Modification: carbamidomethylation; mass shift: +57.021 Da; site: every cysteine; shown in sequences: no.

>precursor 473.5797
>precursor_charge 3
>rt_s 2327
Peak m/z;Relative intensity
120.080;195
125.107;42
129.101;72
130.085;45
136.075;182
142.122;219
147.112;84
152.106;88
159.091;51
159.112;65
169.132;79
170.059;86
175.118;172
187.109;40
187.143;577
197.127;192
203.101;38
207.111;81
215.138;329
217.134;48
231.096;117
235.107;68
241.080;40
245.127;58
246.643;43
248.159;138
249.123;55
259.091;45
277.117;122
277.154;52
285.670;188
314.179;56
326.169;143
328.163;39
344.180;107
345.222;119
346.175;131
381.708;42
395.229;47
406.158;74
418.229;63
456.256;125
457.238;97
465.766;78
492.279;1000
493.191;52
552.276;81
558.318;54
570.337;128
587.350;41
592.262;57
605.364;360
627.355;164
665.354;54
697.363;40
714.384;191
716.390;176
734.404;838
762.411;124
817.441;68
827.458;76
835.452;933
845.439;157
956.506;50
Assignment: VSFEELSGPQAVR
Estimated confidence: secure, 99%
PTMs: none | Elemental formula: C62H99N17O21 | Mass error: -2.0 ppm | Bonds covered: 8 of 12 | Protein match: Segment polarity protein dishevelled homolog mig-5 (mig-5, Q22227) | Taxon: Caenorhabditis elegans | Order not fixed by the main ion series: V1-S2, F3-E4, P9-Q10, A11-V12
Peak labels: 175.118 (y1), 345.222 (y3), 570.337 (y5), 285.670 (y5²⁺), 627.355 (y6), 314.179 (y6²⁺), 714.384 (y7), 827.458 (y8), 956.506 (y9), 187.109 (b2), 592.262 (b5), 456.256 (y4-NH3), 277.154 (y5-NH3²⁺), 697.363 (y7-NH3), 159.112 (a2), 120.080 (immonium F)

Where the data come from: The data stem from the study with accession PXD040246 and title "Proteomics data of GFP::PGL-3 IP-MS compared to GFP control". The sample is from Caenorhabditis elegans. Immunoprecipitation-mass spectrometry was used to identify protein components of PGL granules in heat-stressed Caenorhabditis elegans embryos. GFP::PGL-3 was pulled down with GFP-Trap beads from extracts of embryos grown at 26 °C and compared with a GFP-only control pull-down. Sample details: material: embryos; treatment: heat stress (26 °C); extract: GFP-Trap immunoprecipitation. For digestion, trypsin was used. MS instrument: Orbitrap Exploris 480 | fragmentation: HCD.